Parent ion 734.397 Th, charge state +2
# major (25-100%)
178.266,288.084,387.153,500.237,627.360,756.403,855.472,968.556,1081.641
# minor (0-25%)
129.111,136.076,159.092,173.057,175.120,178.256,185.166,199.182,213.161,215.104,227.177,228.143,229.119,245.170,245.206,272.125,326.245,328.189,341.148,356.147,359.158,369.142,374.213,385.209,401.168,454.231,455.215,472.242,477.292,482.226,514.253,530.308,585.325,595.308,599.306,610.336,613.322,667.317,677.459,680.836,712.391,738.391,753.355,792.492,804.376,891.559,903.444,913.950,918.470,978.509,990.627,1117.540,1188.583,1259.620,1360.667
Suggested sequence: DGDVLIVEPGAQVR - 0.99
Chemical formula: C63H106N18O22
Matched intensity: 79%
Protein's organism: Rhizobium etli
Observed mass: 1466.779 Da
Peaks accounted for: 175.120 (y1), 530.308 (y5), 627.360 (y6), 756.403 (y7), 855.472 (y8), 968.556 (y9), 1081.641 (y10), 173.057 (b2), 288.084 (b3), 387.153 (b4), 500.237 (b5), 613.322 (b6), 712.391 (b7), 610.336 (y6-NH3), 738.391 (y7-H2O), 369.142 (b4-H2O), 482.226 (b5-H2O), 595.308 (b6-H2O), 359.158 (a4), 472.242 (a5), 585.325 (a6), 185.166 (int VL-CO), 199.182 (int LI-CO), 213.161 (int VL), 215.104 (int DV), 227.177 (int LI), 229.119 (int VE), 272.125 (int GDV), 326.245 (int VLI), 328.189 (int DVL), 385.209 (int GDVL)

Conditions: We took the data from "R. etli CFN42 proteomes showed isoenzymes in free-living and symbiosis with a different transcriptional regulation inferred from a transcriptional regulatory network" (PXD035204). Source organism: Rhizobium etli CFN 42. Experimental condition: strain: CFN42; material: bacteroids from root nodules; setting: symbiosis with Phaseolus vulgaris; time: 18 days post-inoculation. Protease for the digest: trypsin. Instrument and fragmentation method: LTQ, HCD.